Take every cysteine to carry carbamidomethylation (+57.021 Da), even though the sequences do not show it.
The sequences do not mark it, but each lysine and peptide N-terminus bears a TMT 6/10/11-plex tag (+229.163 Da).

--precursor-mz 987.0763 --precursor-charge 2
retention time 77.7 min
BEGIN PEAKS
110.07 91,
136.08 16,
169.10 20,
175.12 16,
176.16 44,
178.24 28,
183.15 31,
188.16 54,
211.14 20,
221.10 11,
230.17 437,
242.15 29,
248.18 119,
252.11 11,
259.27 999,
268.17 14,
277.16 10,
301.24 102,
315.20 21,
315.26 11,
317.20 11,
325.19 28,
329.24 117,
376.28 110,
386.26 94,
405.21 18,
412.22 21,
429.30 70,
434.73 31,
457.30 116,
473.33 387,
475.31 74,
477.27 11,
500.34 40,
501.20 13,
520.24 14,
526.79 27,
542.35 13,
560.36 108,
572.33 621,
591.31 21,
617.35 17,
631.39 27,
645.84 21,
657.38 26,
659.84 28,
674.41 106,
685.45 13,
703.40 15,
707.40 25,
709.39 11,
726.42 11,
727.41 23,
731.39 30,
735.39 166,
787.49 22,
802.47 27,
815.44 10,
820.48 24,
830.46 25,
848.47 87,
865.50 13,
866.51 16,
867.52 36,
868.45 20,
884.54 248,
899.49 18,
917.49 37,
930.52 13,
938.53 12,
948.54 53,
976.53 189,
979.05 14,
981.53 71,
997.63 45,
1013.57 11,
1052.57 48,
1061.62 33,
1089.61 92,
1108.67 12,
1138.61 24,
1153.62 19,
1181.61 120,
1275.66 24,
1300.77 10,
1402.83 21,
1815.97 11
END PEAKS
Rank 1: VGAN[Deamidated]YLQLPINSPK, high, 99%
Calculated mass: 1972.1399 Da | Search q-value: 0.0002 | Residues the ladder does not order: none
Peak assignments:
376.28,y1 +K
473.33,y2 +P
560.36,y3 +S
674.41,y4 +N
787.49,y5 +I
884.54,y6 +P
997.63,y7 +L
329.24,b1 +V
386.26,b2 +G
457.30,b3 +A
572.33,b4 +N[Deamidated]
735.39,b5 +Y
848.47,b6 +L
976.53,b7 +Q
1089.61,b8 +L
542.35,y3-H2O
657.38,y4-NH3
867.52,y6-NH3
1108.67,y8-NH3
830.46,b6-H2O
301.24,a1
429.30,a3
707.40,a5
820.48,a6
948.54,a7
1061.62,a8
183.15,LP-CO internal
211.14,LP internal
242.15,LQ internal
277.16,YL internal
325.19,PIN internal
405.21,YLQ internal
412.22,PINS internal
520.24,N[Deamidated]YLQ internal
136.08,immonium Y
230.17,cleaved tag

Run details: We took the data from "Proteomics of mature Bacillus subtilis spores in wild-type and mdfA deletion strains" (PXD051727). Origin (species): Bacillus subtilis PY79. Sample details: strain: PY79; material: mature spores; extract: high pH reversed-phase peptide fraction; fraction: 6. Enzymatic digestion was performed using trypsin. The mass spectrometer was Orbitrap Fusion.